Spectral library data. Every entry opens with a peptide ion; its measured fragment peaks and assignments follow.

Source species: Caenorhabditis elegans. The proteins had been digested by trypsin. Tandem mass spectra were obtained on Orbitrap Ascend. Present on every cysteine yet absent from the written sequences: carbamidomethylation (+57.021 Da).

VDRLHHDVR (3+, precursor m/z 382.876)
84.044 [3]
84.081 [6]
110.071 [68] [Imm-H]
129.102 [6]
130.065 [7]
130.086 [2]
132.081 [7]
147.113 [4]
158.092 [4] [y1-NH3+]
159.092 [21]
160.076 [2]
164.118 [3]
170.060 [17]
175.119 [20] [y1+]
185.941 [3]
187.108 [4] [a2+]
215.103 [3] [b2+]
253.093 [13] [internal HD]
255.109 [3]
257.092 [4]
257.161 [4] [y2-NH3+]
258.145 [2]
263.640 [77] [y4++]
274.187 [100] [y2+]
297.180 [41]
311.177 [7] [b5++]
311.511 [12] [y7+++]
332.170 [4] [y5++]
349.853 [3] [y8+++]
354.177 [3] [b3-NH3+]
360.172 [4]
362.203 [7]
365.658 [2]
365.709 [12]
371.204 [15] [b3+]
374.169 [19]
375.235 [3]
376.872 [4] [precursor-H2O+++]
377.203 [4] [precursor-NH3+++]
379.257 [3]
379.707 [6] [b6++]
389.214 [40] [y3+]
402.246 [3]
407.251 [4] [internal RLH]
437.219 [22] [b7++]
456.293 [4] [a4+]
466.762 [4] [y7++]
473.235 [2]
484.287 [6] [b4+]
491.245 [7]
494.285 [5]
515.763 [8] [y8-NH3++]
524.276 [23] [y8++]
526.273 [27] [y4+]
577.359 [3]
578.278 [25]
585.337 [3]
593.352 [22] [a5+]
618.274 [3]
621.347 [57] [b5+]
659.337 [4]
663.332 [3] [y5+]
757.339 [4]
774.365 [16]
Certainty: secure